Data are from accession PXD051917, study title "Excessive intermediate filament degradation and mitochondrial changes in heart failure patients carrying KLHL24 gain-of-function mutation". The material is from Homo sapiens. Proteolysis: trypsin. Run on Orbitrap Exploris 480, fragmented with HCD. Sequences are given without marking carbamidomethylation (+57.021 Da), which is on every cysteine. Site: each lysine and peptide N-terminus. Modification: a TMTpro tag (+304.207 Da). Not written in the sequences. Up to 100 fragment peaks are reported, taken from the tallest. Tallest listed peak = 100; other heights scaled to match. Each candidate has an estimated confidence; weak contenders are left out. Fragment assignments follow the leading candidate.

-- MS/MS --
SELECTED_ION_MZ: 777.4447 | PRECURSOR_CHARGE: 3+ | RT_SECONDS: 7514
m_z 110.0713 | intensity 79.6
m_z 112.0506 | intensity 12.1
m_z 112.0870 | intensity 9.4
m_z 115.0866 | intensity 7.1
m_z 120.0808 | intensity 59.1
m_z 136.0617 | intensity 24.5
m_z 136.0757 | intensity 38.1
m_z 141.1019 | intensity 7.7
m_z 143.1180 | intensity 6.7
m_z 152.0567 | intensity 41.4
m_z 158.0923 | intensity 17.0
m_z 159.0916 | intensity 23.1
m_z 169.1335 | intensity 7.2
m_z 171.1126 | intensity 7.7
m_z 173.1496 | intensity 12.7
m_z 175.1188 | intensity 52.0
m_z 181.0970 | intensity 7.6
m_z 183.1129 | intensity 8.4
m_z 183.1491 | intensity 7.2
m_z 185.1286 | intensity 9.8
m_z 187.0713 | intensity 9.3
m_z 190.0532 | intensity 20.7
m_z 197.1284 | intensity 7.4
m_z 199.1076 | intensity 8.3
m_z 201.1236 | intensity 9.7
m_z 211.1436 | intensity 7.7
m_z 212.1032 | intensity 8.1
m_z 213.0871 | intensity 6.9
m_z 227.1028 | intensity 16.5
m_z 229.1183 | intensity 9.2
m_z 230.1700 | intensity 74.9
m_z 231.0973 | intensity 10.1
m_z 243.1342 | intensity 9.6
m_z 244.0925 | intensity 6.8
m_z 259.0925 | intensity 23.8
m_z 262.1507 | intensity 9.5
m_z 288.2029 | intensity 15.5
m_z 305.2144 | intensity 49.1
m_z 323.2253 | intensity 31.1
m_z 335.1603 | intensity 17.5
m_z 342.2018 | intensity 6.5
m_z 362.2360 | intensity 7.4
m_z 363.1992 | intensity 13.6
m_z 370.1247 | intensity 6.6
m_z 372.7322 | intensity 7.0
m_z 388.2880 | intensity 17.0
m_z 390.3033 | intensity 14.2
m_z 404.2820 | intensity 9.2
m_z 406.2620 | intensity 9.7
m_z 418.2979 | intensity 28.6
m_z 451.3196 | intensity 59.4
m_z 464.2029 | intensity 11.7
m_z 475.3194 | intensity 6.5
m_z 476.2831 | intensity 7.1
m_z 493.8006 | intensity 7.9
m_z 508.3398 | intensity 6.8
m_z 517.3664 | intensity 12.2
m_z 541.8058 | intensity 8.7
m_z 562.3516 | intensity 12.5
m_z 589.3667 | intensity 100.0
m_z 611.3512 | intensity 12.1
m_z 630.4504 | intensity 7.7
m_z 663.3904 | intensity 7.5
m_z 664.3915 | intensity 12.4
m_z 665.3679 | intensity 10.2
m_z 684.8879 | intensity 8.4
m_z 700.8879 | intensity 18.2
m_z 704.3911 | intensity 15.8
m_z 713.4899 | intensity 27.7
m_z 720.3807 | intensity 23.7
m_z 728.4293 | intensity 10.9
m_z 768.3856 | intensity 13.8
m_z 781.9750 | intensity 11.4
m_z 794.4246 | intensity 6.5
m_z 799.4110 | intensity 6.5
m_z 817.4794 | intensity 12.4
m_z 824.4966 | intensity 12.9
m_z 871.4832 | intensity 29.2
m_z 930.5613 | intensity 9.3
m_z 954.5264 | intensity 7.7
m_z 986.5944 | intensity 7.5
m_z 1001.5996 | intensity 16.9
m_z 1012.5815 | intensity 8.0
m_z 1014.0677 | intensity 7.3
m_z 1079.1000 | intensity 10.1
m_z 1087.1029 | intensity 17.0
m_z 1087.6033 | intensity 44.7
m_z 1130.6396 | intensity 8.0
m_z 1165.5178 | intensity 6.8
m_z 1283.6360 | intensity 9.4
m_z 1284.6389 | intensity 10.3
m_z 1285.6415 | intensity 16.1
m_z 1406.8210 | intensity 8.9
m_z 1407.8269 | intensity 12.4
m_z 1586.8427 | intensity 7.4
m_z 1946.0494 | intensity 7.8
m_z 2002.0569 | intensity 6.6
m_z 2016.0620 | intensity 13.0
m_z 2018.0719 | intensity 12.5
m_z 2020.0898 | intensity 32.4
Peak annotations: 175.12 (y1 +R), 262.15 (y2 +S), 363.20 (y3 +T), 476.28 (y4 +I), 589.37 (y5 +I), 704.39 (y6 +D), 817.48 (y7 +L), 930.56 (y8 +I), 1001.60 (y9 +A), 1130.64 (y10 +E), 781.98 (y11^2+ +K), 362.24 (b1 +G), 768.39 (b5), 665.37 (b7^2+ +KE), 700.89 (b8^2+ +A), 871.48 (b11^2+ +ILD), 158.09 (y1-17), 342.20 (internal-ILD), 112.09 (imm R-17), 120.08 (imm F), 305.21 (intact tag)
Candidate: GFGSDKEAILDIITSR
Chance of being right: 99%
Mods: only the fixed ones
Theoretical neutral mass: 2329.3139 Da
Mass error: -0.7 ppm
Share of listed intensity explained: 29%
Backbone bonds with an ion: 12 of 15
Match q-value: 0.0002
Protein: Annexin A6 (ANXA6, P08133)
Location: 35-50
Precursor neutral mass: 2329.312 Da
Stretches of unproven order: F2-D5